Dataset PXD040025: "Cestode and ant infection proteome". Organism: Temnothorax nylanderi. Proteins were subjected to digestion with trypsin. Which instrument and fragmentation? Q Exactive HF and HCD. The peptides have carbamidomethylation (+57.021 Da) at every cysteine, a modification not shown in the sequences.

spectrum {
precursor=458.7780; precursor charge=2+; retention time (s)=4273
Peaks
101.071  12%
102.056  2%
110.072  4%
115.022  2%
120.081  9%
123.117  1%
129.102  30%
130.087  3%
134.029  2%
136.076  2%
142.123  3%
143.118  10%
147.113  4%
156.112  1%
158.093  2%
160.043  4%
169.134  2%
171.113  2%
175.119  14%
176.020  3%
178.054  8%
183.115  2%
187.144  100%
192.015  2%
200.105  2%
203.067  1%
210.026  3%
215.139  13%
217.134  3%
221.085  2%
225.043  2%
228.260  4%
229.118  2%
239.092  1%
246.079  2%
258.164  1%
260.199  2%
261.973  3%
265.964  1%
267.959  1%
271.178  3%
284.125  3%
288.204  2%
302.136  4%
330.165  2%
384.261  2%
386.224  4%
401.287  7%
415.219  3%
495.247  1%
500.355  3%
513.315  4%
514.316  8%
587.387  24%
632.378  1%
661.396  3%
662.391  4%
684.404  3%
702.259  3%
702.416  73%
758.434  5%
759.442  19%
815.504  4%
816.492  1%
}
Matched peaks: {"158.093": "y1-NH3", "175.119": "y1", "187.144": "a2", "203.067": "internal DS", "215.139": "b2", "229.118": "internal LD", "271.178": "y2-NH3", "284.125": "internal DSV-H2O", "288.204": "y2", "302.136": "internal DSV", "330.165": "b3", "384.261": "y3-NH3", "401.287": "y3", "415.219": "internal LDSV", "500.355": "y4", "587.387": "y5", "684.404": "y6-H2O", "702.416": "y6", "815.504": "y7"}
Candidate sequences:
#1 TLDSVLLR [0.99]
Modifications: none
Formula: C40H73N11O13
Monoisotopic mass: 915.5389 Da
Matched intensity: 58%
Bond coverage: 7 of 7
Protein: Aminopeptidase N (DBV15_03903, A0A4S2KPJ3)
Position in protein: 3867-3874
Residues whose order the peaks leave open: none